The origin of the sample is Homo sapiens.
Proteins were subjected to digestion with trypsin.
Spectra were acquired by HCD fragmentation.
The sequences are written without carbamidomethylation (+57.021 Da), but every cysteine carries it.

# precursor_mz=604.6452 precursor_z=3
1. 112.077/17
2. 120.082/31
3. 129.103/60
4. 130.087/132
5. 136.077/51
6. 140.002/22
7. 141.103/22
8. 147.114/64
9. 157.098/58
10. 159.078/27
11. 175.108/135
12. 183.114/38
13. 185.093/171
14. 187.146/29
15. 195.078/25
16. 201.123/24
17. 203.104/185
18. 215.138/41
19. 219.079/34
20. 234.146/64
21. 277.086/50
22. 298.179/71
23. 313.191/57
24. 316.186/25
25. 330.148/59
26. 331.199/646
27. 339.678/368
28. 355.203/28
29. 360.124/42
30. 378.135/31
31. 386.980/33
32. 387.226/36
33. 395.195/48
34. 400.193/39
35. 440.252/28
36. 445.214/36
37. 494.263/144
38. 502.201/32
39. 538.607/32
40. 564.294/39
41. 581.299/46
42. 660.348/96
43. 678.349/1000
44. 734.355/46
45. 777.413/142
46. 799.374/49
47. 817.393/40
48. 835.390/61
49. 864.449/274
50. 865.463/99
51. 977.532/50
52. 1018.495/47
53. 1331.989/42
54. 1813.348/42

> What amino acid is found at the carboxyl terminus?
K = lysine.

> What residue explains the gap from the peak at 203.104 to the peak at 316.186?
The gap equals 113.082 and corresponds to leucine or isoleucine (L/I), which has a residue mass of 113.084.

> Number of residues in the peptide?
Peptide length = 17 residues.

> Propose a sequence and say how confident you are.
TTIAAM(ox)ETISVPSYPSK
Confidence: 99%

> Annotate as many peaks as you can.
* 129.103 = y1-H2O
* 130.087 = y1-NH3
* 136.077 = Imm-Y
* 147.114 = y1
* 157.098 = y3-H2O(2+)
* 175.108 = a2
* 183.114 = internal IS-H2O
* 185.093 = b2-H2O
* 187.146 = internal TI-CO
* 201.123 = internal IS
* 203.104 = b2
* 215.138 = internal TI
* 219.079 = internal AM(ox)
* 234.146 = y2
* 277.086 = internal M(ox)E
* 298.179 = b3-H2O
* 313.191 = y3-H2O
* 316.186 = b3
* 331.199 = y3
* 339.678 = y6(2+)
* 360.124 = internal M(ox)ET-H2O
* 378.135 = internal M(ox)ET
* 387.226 = b4
* 440.252 = b5-H2O
* 494.263 = y4
* 581.299 = y5
* 678.349 = y6
* 777.413 = y7
* 835.390 = b8
* 864.449 = y8
* 977.532 = y9

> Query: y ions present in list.
y1, y2, y3, y4, y5, y6, y7, y8 and y9.

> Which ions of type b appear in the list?
b2, b3, b4 and b8.

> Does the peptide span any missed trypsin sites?
Missed cleavages: none.

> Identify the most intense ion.
You are looking at y6 at m/z 678.349, which corresponds to the last 6 residues (PSYPSK), charge 1+.